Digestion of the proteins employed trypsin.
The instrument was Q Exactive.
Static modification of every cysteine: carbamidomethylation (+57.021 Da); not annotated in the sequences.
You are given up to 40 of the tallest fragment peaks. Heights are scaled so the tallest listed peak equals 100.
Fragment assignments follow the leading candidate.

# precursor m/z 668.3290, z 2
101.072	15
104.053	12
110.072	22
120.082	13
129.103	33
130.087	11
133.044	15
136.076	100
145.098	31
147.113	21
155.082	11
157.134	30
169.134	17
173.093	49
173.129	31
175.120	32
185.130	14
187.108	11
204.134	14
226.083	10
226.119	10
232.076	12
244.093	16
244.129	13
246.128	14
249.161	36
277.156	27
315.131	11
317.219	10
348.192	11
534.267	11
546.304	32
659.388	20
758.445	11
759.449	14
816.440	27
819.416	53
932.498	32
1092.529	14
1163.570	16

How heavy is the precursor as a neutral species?
The calculation (m/z − 1.00728) × 2 returns 1334.643 Da.

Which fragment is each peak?
175.120,y1 +R
546.304,y5
659.388,y6 +L
819.416,y7 +C
932.498,y8 +L
1092.529,y9 +C
1163.570,y10 +A
173.093,b2 +TA
244.129,b3 +A
155.082,b2-H2O
226.119,b3-H2O
145.098,a2
133.044,imm(C(cam))

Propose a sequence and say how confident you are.
1. TAACLCLGNLSR, 99%

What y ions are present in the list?
y1, y5, y6, y7, y8, y9 and y10.